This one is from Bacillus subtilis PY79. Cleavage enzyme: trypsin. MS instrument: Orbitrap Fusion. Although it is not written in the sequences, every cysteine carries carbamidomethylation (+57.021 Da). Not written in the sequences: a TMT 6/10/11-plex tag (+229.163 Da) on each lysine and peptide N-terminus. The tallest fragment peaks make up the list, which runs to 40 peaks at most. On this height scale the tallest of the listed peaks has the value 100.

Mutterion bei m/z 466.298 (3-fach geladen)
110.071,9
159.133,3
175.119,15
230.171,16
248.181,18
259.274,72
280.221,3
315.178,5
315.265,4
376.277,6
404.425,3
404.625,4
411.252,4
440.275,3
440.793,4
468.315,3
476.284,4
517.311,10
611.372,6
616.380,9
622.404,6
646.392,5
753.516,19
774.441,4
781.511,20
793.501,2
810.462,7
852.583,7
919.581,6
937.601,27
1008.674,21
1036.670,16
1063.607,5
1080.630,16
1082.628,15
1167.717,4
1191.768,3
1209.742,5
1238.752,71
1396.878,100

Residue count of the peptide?
Residue count: 9.

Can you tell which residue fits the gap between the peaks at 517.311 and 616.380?
The gap is 99.069, which matches valine (V), residue mass 99.068.

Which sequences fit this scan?
KGHVGVVSR
P(correct): 99%

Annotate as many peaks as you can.
m/z 175.119: y1
m/z 517.311: y5
m/z 616.380: y6
m/z 810.462: y8
m/z 781.511: b3
m/z 440.793: b4^2+
m/z 937.601: b5
m/z 1036.670: b6
m/z 753.516: a3
m/z 1008.674: a6
m/z 1396.878: parent
m/z 110.071: imm. H
m/z 230.171: cleaved tag

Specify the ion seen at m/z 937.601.
The ion b5 accounts for m/z 937.601: the first 5 residues (KGHVG), charge 1+.

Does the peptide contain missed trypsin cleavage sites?
1 skipped, after K1.

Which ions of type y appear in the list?
y1, y5, y6 and y8.

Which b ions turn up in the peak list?
b3, b4, b5 and b6.